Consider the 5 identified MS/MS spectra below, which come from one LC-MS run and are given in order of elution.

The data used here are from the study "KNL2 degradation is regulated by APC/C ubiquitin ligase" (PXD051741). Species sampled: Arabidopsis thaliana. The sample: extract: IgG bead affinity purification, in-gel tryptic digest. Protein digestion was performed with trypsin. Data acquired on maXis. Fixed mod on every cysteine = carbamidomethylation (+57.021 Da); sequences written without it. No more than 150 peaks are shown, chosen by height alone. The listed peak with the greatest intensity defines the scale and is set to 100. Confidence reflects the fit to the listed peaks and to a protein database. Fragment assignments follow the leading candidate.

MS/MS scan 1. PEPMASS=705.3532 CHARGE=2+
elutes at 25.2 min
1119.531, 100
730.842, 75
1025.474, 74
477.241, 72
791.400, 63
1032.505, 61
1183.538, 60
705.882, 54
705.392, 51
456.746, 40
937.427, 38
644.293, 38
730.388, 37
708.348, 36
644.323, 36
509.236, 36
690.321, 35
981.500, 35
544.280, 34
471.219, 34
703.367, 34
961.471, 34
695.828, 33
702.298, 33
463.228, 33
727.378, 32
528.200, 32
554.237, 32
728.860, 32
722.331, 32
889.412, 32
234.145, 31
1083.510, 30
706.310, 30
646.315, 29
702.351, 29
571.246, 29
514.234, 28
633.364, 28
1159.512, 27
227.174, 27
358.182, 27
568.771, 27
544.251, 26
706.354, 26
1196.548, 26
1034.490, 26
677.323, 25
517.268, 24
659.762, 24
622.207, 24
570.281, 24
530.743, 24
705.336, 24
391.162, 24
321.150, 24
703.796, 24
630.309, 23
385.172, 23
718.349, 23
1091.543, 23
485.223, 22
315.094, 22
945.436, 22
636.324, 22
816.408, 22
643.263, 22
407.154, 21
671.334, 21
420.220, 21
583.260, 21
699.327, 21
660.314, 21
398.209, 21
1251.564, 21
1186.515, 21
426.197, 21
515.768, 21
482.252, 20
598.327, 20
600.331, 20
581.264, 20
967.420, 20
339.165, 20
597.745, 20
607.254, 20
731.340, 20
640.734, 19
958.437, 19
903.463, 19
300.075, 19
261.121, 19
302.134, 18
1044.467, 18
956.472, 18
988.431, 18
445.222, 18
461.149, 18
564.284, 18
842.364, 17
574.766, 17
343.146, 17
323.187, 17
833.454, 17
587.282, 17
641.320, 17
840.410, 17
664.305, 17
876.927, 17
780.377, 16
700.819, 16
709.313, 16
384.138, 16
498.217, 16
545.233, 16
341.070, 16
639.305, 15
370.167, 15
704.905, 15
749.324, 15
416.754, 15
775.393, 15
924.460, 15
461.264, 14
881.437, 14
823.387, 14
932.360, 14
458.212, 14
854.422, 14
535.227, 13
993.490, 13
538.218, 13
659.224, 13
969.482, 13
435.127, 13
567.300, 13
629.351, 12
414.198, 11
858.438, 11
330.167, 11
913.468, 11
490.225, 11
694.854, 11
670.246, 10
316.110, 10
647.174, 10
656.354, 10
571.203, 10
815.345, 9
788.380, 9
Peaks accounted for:
| m/z | ion |
|---|---|
| 1119.53 | y12-CH4SO+ |
| 1025.47 | y10+ |
| 477.24 | y5+ |
| 791.40 | y8+ |
| 1032.51 | y11-CH4SO+ |
| 1183.54 | y12+ |
| 961.47 | y10-CH4SO+ |
| 227.17 | b2+ |
| 420.22 | y4+ |
Suggested sequence: ILSASM(ox)SNIGSGTR
Match confidence: very likely
Also possible: none close

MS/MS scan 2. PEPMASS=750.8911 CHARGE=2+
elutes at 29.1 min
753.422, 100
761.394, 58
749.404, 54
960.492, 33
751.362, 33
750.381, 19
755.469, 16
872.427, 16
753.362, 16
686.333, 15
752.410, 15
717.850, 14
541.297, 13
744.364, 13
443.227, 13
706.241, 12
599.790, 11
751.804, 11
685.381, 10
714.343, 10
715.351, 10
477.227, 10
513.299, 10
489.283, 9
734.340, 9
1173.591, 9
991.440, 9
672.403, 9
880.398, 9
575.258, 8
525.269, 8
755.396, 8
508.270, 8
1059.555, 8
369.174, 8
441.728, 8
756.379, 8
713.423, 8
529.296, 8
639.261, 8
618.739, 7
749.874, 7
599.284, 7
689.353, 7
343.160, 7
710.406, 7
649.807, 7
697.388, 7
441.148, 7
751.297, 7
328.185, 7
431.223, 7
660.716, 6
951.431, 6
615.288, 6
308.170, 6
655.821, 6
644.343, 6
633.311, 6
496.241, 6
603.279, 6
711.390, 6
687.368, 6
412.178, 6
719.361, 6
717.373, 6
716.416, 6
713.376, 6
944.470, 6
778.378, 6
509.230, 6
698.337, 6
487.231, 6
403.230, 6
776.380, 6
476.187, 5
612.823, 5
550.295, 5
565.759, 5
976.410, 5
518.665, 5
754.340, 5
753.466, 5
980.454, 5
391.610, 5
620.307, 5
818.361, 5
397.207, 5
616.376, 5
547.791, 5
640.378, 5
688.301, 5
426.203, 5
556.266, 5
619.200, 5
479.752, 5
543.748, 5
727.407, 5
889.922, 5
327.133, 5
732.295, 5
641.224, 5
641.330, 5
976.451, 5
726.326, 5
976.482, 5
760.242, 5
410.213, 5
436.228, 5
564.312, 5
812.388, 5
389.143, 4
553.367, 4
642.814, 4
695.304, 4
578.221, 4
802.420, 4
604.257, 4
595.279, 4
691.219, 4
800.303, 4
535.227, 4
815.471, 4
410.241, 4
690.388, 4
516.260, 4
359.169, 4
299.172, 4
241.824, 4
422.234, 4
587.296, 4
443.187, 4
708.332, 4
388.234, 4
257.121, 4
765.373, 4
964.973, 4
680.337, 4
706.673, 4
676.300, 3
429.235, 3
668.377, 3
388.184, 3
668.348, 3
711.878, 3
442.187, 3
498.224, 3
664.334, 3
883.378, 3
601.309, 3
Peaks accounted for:
| m/z | ion |
|---|---|
| 761.39 | y6+ |
| 960.49 | y8+ |
| 872.43 | y7-NH3+ |
| 541.30 | b5+ |
| 744.36 | y6-NH3+ |
| 513.30 | a5+ |
| 1173.59 | y10+ |
| 1059.56 | y9+ |
| 328.19 | b3+ |
| 403.23 | y3+ |
| 550.30 | y4+ |
| 642.81 | y11-H2O++ |
| 587.30 | y10++ |
| 664.33 | y5+ |
Suggested sequence: VVENVAQPNFQQK
Match confidence: near certain
Also possible: none close

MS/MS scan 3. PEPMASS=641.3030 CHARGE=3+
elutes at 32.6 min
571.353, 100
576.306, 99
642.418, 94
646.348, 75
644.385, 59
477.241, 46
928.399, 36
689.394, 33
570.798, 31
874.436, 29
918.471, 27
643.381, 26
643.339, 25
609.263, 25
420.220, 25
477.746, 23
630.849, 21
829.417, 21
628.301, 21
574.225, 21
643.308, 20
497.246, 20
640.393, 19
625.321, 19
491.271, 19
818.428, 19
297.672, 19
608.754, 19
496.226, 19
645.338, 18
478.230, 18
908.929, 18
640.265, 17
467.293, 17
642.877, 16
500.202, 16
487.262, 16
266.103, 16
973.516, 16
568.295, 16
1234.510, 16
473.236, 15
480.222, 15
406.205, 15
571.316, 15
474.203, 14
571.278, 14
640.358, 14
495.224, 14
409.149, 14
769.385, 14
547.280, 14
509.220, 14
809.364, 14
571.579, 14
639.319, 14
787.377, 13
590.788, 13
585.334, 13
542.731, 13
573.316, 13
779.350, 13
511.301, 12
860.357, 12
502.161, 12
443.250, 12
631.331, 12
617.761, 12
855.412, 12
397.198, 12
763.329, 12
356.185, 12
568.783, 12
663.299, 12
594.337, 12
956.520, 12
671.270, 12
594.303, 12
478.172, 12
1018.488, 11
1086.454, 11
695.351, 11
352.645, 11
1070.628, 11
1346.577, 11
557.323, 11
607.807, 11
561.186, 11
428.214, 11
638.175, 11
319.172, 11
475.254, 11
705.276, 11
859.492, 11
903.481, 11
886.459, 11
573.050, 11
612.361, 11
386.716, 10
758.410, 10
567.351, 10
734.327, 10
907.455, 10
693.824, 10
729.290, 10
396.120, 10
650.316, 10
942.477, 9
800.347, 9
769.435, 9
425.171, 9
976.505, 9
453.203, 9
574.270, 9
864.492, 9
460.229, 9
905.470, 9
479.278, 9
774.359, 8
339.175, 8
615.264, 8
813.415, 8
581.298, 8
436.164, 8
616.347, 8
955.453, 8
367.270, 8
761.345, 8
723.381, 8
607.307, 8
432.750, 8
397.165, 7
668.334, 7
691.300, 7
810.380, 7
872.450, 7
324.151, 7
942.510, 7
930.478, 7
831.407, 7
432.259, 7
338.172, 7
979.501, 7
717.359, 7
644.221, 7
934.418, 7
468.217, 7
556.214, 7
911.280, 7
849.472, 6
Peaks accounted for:
| m/z | ion |
|---|---|
| 576.31 | y6+ |
| 477.24 | y5+ |
| 928.40 | b8-H2O+ |
| 689.39 | y7+ |
| 420.22 | y4+ |
| 818.43 | y8+ |
| 608.75 | b11-NH3++ |
| 509.22 | b9++ |
| 1086.45 | b10-H2O+ |
| 1346.58 | b12+ |
| 319.17 | y3+ |
| 976.51 | y10+ |
| 905.47 | y9+ |
Suggested sequence: ELKDDSEEASEIVGTSGR
Match confidence: very likely
Also possible: none close

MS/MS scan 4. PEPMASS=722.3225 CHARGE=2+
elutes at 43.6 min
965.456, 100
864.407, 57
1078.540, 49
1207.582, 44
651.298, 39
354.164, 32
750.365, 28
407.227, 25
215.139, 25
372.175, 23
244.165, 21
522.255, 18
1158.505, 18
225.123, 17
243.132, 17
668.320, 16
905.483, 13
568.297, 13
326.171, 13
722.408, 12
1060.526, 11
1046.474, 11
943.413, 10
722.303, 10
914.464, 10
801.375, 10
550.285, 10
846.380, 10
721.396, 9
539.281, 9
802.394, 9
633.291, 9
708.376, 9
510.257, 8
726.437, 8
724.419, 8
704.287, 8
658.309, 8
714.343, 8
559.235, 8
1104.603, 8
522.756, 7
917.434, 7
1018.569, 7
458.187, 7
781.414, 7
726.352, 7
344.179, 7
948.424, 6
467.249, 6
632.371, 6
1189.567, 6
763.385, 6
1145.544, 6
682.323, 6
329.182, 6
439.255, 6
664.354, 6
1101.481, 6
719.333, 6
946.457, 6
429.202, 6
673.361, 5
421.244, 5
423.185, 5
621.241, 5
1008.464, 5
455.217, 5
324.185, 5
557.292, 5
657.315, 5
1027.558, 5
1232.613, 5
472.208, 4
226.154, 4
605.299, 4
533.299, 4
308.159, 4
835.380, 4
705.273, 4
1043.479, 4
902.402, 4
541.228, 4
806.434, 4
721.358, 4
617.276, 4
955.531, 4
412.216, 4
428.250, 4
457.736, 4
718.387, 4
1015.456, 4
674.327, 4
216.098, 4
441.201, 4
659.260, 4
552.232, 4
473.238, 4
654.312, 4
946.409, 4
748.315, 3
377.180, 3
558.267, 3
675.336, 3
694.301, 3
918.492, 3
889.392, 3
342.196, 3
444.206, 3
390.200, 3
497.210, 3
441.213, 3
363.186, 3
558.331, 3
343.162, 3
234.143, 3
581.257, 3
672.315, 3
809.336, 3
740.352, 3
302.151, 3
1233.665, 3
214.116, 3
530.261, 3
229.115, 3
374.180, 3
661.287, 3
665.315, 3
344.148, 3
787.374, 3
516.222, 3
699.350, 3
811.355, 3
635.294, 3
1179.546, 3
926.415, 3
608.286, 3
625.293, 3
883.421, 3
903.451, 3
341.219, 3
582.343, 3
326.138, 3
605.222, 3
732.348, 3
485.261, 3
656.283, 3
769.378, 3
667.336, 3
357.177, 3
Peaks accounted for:
| m/z | ion |
|---|---|
| 1158.51 | y11+ |
| 943.41 | y8+ |
| 510.26 | y4+ |
| 714.34 | y6+ |
| 1101.48 | y10+ |
| 657.32 | y5+ |
| 472.21 | y8++ |
| 363.19 | y3+ |
| 343.16 | b4+ |
| 234.14 | y2+ |
| 811.36 | y7-H2O+ |
| 656.28 | y13-NH3++ |
Suggested sequence: DGLGSANDGFFESK
Match confidence: very likely
Also possible: none close

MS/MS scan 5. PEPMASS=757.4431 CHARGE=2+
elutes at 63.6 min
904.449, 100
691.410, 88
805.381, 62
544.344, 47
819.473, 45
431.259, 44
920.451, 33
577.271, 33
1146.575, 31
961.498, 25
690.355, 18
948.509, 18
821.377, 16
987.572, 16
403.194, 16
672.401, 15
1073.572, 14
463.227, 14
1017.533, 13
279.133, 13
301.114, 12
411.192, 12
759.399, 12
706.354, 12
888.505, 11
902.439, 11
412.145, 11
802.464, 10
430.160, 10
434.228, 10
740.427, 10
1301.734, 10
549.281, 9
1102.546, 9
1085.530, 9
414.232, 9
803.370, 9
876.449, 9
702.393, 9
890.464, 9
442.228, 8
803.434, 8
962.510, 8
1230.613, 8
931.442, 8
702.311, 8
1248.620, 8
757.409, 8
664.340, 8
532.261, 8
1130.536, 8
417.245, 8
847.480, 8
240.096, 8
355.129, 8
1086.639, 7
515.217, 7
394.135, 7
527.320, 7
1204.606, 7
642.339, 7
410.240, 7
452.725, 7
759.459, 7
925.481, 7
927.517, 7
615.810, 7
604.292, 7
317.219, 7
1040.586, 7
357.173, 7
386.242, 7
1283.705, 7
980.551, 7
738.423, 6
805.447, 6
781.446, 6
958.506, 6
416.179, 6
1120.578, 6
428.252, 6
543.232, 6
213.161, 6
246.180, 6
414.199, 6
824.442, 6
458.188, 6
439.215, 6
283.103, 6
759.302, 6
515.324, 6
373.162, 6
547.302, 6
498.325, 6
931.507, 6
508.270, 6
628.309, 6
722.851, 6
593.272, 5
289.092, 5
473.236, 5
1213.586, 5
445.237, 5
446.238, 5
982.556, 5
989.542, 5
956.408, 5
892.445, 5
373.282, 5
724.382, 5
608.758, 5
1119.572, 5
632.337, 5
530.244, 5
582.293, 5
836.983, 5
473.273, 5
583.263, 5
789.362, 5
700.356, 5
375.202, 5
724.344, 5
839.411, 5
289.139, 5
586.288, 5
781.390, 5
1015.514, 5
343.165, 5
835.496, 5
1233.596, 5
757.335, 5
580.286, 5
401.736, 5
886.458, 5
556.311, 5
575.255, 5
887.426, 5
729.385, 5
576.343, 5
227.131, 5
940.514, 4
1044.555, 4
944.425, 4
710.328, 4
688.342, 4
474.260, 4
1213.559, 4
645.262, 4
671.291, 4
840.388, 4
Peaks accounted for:
| m/z | ion |
|---|---|
| 987.57 | y9+ |
| 888.51 | y8+ |
| 434.23 | y4+ |
| 1301.73 | y12+ |
| 1086.64 | y10+ |
| 527.32 | b5+ |
| 410.24 | b4-H2O+ |
| 1283.71 | y12-H2O+ |
| 428.25 | b4+ |
| 213.16 | b2+ |
| 547.30 | y5+ |
Suggested sequence: VLSQVVLEVITEGK
Match confidence: very likely
Also possible: none close